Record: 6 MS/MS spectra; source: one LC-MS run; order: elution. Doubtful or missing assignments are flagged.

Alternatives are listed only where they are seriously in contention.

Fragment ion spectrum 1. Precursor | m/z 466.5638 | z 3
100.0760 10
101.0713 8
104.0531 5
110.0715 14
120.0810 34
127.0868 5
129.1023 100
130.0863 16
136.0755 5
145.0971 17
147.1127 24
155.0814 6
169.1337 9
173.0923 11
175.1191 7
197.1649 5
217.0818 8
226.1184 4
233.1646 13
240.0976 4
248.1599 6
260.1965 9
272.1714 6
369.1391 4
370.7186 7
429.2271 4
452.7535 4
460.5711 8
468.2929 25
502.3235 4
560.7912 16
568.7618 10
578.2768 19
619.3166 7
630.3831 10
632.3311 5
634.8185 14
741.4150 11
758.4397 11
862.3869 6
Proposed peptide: FISSDEVSDKNR with an M+1 precursor, toss-up
What each peak is: 120.0810 [imm. F], 175.1191 [y1], 233.1646 [a2], 568.7618 [y10++], 619.3166 [y5]

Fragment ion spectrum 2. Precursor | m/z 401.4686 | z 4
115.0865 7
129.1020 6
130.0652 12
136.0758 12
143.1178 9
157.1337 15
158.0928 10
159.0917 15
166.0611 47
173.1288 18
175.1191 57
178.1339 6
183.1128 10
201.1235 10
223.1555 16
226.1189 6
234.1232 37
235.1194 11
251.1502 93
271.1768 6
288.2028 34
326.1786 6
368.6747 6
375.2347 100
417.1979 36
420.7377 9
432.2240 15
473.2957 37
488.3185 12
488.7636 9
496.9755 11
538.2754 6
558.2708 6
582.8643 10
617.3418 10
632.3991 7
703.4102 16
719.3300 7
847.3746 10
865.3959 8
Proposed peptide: IHPQTWHSQISLR, likely
What each peak is: 158.0928 [y1-NH3], 159.0917 [imm. W], 173.1288 [internal-IS-CO], 175.1191 [y1], 183.1128 [internal-IS-H2O], 201.1235 [internal-IS], 223.1555 [a2], 226.1189 [internal-PQ], 235.1194 [internal-HP], 251.1502 [b2], 271.1768 [y2-NH3], 288.2028 [y2], 375.2347 [y3], 420.7377 [y7++], 488.3185 [y4], 558.2708 [b9++], 703.4102 [y6]

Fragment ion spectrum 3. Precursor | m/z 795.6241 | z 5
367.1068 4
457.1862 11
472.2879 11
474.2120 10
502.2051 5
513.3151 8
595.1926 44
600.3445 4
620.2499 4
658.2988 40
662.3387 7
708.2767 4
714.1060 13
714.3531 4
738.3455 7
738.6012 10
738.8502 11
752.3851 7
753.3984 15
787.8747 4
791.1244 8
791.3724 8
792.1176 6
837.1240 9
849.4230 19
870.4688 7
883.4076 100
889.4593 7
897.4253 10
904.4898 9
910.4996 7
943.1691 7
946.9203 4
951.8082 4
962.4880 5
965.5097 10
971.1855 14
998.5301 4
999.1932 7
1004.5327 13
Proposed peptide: QGHQIDGLIVSNTTITRPSTLQSPNKTEQGGLSGAPLR with an M+2 precursor, toss-up
What each peak is: 513.3151 [y5], 600.3445 [y6], 849.4230 [b8], 870.4688 [y17++], 962.4880 [b9], 971.1855 [y28+++]

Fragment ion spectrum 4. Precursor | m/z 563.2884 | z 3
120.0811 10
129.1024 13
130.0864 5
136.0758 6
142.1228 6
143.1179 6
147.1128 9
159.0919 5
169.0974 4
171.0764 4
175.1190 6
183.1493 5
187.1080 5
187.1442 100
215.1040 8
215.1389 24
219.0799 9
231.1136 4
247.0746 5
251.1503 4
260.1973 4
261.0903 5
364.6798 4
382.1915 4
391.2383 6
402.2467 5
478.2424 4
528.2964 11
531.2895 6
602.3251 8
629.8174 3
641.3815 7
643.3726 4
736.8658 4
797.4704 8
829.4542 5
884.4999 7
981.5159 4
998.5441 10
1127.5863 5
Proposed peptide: TIVDMENSGVIHMLK with an M+1 precursor, near certain
Theoretical neutral mass: 1685.8481 Da
Source protein: Cullin family profile domain-containing protein (NEMVEDRAFT_v1g191273, A7SM65)
What each peak is: 129.1024 [y1-H2O], 130.0864 [y1-NH3], 147.1128 [y1], 187.1080 [internal-VD-CO], 187.1442 [a2], 215.1040 [internal-VD], 215.1389 [b2], 219.0799 [internal-DM-CO], 247.0746 [internal-DM], 251.1503 [internal-IH], 260.1973 [y2], 261.0903 [internal-ME], 382.1915 [internal-IHM], 391.2383 [y3], 528.2964 [y4], 629.8174 [y11++], 641.3815 [y5], 736.8658 [y13++], 797.4704 [y7], 884.4999 [y8], 981.5159 [y9-NH3], 998.5441 [y9], 1127.5863 [y10]

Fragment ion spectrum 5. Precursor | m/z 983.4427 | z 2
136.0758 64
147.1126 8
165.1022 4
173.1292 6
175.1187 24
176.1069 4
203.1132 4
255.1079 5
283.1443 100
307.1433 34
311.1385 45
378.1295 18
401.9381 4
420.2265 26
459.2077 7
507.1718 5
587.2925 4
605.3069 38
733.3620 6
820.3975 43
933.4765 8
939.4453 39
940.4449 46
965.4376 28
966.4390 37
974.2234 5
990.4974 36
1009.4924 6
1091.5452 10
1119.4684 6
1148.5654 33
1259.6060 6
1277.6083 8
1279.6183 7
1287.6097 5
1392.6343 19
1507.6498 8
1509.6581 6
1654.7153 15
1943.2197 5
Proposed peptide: YFFDDEGTGLSQGQLC(cam)K with an M+1 precursor, near certain
Theoretical neutral mass: 1963.8622 Da
What each peak is: 136.0758 [imm. Y], 147.1126 [y1], 283.1443 [a2], 307.1433 [y2], 311.1385 [b2], 378.1295 [internal-FDD], 420.2265 [y3], 507.1718 [internal-FDDE], 605.3069 [y5], 733.3620 [y6], 820.3975 [y7], 933.4765 [y8], 990.4974 [y9], 1091.5452 [y10], 1148.5654 [y11], 1259.6060 [y12-H2O], 1277.6083 [y12], 1392.6343 [y13], 1507.6498 [y14], 1654.7153 [y15]

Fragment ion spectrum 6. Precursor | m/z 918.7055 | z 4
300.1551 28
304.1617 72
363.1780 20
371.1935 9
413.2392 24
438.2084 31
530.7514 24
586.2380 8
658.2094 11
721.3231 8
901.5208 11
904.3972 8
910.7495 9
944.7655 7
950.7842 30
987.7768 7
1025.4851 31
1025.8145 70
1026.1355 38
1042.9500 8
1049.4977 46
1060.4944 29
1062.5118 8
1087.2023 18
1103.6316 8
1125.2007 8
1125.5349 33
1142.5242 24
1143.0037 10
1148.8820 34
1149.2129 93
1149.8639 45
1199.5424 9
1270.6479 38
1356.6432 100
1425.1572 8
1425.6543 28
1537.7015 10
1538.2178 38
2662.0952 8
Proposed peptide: LIADIAPQHPFAITVFENYLYYTDWNRDER with an M+1 precursor, likely; alternatively LIADIAPQ(deam)HPFAITVFENYLYYTDWNRDER, long shot; alternatively LIADIAPQHPFAITVFEN(deam)YLYYTDWNRDER, long shot
The extra dalton could be deamidation or an isotope peak.
Source protein: EGF-like domain-containing protein (NEMVEDRAFT_v1g60176, A7RXU8)
What each peak is for the leading candidate: 300.1551 [internal-IAD], 304.1617 [y2], 363.1780 [internal-PQH], 371.1935 [internal-ADIA], 413.2392 [b4], 438.2084 [y6++], 904.3972 [y13++], 1025.4851 [y24+++], 1025.8145 [y24+++ iso1], 1125.2007 [y27+++], 1125.5349 [y27+++ iso1], 1142.5242 [y17++], 1148.8820 [y28+++], 1149.2129 [y28+++ iso1], 1356.6432 [y21++], 1425.1572 [y22++], 1425.6543 [y22++ iso1]

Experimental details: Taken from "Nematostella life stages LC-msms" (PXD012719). Sample from Nematostella vectensis. Protease: trypsin. Fragmentation by HCD; spectra measured on Q Exactive.